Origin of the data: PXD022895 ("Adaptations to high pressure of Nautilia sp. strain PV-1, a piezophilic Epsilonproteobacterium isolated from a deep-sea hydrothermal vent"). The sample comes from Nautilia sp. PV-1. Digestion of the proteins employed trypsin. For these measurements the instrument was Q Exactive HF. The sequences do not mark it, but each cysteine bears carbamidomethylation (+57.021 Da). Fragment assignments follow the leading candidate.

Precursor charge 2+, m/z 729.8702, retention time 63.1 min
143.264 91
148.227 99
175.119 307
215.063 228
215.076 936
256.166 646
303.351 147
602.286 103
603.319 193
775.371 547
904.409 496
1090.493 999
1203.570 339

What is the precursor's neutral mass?
1457.726 Da, i.e. (m/z − 1.00728) × 2.

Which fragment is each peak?
y1 +R: 175.119
y5: 603.319
y7 +GD: 775.371
y8 +E: 904.409
y9 +W: 1090.493
y10 +I: 1203.570
y10 2+: 602.286
b3 +AAI: 256.166

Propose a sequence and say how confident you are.
AAIIWEGDNGEKR
P(correct): 0.99